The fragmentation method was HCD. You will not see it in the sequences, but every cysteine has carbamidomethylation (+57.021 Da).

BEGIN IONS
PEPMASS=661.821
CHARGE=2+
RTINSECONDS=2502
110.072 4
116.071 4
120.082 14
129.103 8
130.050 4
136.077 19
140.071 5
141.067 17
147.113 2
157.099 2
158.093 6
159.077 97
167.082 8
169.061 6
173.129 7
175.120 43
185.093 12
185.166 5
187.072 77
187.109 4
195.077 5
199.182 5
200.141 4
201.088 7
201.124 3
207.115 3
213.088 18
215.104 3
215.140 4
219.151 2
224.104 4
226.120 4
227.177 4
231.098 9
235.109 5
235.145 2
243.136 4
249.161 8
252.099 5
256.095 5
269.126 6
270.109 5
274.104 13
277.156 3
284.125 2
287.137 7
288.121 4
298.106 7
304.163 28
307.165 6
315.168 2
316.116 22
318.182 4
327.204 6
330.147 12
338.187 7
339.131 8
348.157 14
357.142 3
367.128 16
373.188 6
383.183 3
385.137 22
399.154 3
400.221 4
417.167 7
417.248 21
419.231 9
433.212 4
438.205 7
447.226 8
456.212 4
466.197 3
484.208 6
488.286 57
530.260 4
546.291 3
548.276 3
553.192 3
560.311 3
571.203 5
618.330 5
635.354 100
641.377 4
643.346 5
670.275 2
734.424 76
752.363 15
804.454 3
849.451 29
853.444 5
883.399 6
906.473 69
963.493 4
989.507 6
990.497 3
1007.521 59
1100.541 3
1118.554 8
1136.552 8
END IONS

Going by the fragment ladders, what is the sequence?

Precursor (2+) at m/z 661.821: neutral mass 1321.627 Da.

In the y series, reading runs from the C-terminus and begins at water plus a proton (19.018):
y1 175.120: +156.102 = R
y2 304.163: +129.043 = E
y3 417.248: +113.085 = L/I
y4 488.286: +71.038 = A
y5 635.354: +147.068 = F
y6 734.424: +99.070 = V
y7 849.451: +115.027 = D
y8 906.473: +57.022 = G
y9 1007.521: +101.048 = T
Interval from the last y ion to the full peptide (MH+): 315.11 = a gap that may be E + W (this step gives no order)

b series (read from the N-terminus; start 1.007, a proton):
b? 187.072: +186.065 = a gap that may be W, or A + D, or E + G (this step gives no order)
b? 316.116: +129.044 = E
b? 417.167: +101.051 = T

What the steps support is [186.065 Da]ETGDVFALER; they leave the rest open. Mass does not tell L from I, so L stands for either.

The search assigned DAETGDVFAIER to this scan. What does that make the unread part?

DA accounts for the 186.065 gap (calc. 186.064).
The peptide's calculated mass is 1321.615 Da.

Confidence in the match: secure, 99%
Fragment ions: 175.120 -> y1; 304.163 -> y2; 417.248 -> y3; 488.286 -> y4; 635.354 -> y5; 734.424 -> y6; 849.451 -> y7; 906.473 -> y8; 1007.521 -> y9; 187.072 -> b2; 316.116 -> b3; 417.167 -> b4; 158.093 -> y1-NH3; 287.137 -> y2-NH3; 400.221 -> y3-NH3; 618.330 -> y5-NH3; 989.507 -> y9-H2O; 990.497 -> y9-NH3; 1118.554 -> y10-H2O; 169.061 -> b2-H2O; 298.106 -> b3-H2O; 399.154 -> b4-H2O; 571.203 -> b6-H2O; 670.275 -> b7-H2O; 159.077 -> a2; 288.121 -> a3; 187.109 -> int(DV-CO); 201.088 -> int(AE); 213.088 -> int(ET-H2O); 215.104 -> int(DV); 215.140 -> int(IE-CO); 231.098 -> int(ET); 243.136 -> int(IE); 256.095 -> int(TGD-H2O); 274.104 -> int(TGD); 318.182 -> int(VFA); 433.212 -> int(DVFA); 120.082 -> imm. F